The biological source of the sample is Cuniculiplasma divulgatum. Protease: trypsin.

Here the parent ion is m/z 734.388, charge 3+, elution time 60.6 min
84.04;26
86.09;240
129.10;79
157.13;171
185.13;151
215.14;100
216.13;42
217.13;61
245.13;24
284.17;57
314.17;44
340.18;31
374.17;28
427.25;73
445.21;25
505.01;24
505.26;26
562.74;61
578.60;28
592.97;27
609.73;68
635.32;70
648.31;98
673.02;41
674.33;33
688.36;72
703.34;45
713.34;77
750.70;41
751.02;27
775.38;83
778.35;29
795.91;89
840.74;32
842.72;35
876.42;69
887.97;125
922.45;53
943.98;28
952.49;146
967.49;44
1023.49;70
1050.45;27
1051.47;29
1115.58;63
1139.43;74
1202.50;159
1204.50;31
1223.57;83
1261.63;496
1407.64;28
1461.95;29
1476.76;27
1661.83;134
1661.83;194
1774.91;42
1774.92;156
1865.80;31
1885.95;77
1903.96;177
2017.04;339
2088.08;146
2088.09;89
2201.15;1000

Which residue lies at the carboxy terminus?
Lysine, symbol K.

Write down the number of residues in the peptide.
The peptide is 19 residues long.

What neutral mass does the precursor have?
A neutral mass of 2200.142 Da follows from (m/z − 1.00728) × 3.

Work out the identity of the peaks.
284.17 -> y2, 674.33 -> y5, 775.38 -> y6, 922.45 -> y7, 1261.63 -> y10, 1476.76 -> y12, 795.91 -> y13^2, 1661.83 -> y14, 1774.91 -> y15, 887.97 -> y15^2, 1903.96 -> y16, 952.49 -> y16^2, 635.32 -> y16^3, 2017.04 -> y17, 673.02 -> y17^3, 2088.08 -> y18, 185.13 -> b2, 427.25 -> b4, 1885.95 -> y16-H2O, 943.98 -> y16-NH3^2, 2201.15 -> precursor

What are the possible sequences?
{"IAIELANSKPELFTENFHK": "99%"}